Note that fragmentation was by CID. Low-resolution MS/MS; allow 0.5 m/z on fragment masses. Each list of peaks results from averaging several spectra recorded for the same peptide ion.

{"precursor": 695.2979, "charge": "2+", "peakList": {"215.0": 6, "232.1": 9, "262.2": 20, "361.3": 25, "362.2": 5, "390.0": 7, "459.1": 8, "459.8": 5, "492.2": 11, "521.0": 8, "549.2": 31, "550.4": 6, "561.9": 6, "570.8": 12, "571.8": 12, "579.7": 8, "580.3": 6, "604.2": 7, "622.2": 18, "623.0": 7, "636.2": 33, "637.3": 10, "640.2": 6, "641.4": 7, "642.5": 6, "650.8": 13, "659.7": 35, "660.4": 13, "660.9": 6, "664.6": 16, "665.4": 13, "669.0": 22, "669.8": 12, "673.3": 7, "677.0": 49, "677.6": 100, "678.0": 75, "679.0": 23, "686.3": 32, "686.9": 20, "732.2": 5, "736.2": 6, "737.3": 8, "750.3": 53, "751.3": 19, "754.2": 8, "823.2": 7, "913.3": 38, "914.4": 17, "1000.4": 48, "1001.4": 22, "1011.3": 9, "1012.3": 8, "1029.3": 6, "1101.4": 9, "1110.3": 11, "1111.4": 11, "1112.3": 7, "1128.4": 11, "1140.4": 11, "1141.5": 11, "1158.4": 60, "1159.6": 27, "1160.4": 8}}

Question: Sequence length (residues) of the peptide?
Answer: It contains 13 residues.

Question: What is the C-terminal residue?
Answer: Arginine, i.e. R.

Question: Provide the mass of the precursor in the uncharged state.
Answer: 1388.581 Da, where the mass equals 2 times (m/z − 1.00728).

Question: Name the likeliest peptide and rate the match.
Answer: AC(cam)GTSYNSGMVSR (near certain)

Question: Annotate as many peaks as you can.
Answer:
  1158.4 y11
  750.3 y7
  1000.4 y9
  913.3 y8
  659.7 y12++
  636.2 y6
  686.3 precursor-H2O++
  549.2 y5
  1159.6 y11 isotope
  361.3 y3
  1001.4 y9 isotope
  262.2 y2
  751.3 y7 isotope
  622.2 b6-H2O
  914.4 y8 isotope
  1110.3 b11-H2O
  1128.4 b11
  492.2 y4
  1140.4 y11-H2O
  637.3 y6 isotope
  1011.3 b10-H2O
  232.1 b2
  1101.4 y10
  754.2 b7
  459.1 b5-H2O
  579.7 y11++
  737.3 b7-NH3
  390.0 b4
  823.2 b8-H2O
  1029.3 b10
  736.2 b7-H2O
  215.0 b2-NH3
  640.2 b6
  732.2 y7-H2O

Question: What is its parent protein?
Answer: Glutamine--fructose-6-phosphate aminotransferase [isomerizing] (glmS, P17169), residues 300 to 312.

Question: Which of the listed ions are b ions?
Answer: b2, b4, b6, b7, b10 and b11.

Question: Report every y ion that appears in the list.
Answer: y2, y3, y4, y5, y6, y7, y8, y9, y10, y11 and y12.

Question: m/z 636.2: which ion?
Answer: Assignment for m/z 636.2: y6, i.e. the last 6 residues (SGMVSR), charge 1+.